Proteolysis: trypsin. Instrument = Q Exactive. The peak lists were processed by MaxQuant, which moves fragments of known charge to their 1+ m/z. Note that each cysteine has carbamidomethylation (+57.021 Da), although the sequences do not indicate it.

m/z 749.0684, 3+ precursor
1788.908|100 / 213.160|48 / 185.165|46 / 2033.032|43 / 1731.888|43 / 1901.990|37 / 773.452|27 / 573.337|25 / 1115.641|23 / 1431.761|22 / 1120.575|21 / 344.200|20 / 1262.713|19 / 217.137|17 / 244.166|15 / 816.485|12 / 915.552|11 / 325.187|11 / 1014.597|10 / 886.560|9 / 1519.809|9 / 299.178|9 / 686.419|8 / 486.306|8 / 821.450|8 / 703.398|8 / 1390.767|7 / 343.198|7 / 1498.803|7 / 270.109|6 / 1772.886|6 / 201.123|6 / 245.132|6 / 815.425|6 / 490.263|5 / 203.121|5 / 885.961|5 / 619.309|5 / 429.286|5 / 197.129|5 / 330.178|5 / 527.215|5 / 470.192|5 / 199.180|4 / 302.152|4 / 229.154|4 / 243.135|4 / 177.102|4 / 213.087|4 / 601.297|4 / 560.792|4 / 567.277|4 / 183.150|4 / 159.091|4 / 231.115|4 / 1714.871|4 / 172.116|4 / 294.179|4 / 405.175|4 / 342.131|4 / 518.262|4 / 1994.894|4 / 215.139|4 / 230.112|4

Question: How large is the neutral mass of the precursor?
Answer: 2244.183 Da, which is the difference m/z − 1.00728 multiplied by 3.

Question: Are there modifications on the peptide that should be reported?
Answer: Negative.

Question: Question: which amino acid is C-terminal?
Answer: K, lysine.

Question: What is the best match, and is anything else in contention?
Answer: LVMLGPDEQFTQLSISGGKPK (99%)

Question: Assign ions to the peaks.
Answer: y2 (244.17) | y4 (429.29) | y5 (486.31) | y6 (573.34) | y7 (686.42) | y8 (773.45) | y10 (1014.60) | y11 (1115.64) | y12 (1262.71) | y13 (1390.77) | y14 (1519.81) | y16 (1731.89) | y17 (1788.91) | y18 (1901.99) | y19 (2033.03) | b2 (213.16) | b3 (344.20) | y16-NH3 (1714.87) | y17-H2O^2 (885.96) | a2 (185.17) | LS internal (201.12) | VM-CO internal (203.12) | PD internal (213.09) | ML-CO internal (217.14) | TQ internal (230.11) | VM internal (231.12) | ML internal (245.13) | GPD internal (270.11) | MLG internal (302.15) | TQL-H2O internal (325.19) | SGGK internal (330.18) | PDE internal (342.13) | TQL internal (343.20) | EQF internal (405.18) | FTQL internal (490.26)

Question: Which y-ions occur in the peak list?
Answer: y2, y4, y5, y6, y7, y8, y10, y11, y12, y13, y14, y16, y17, y18 and y19.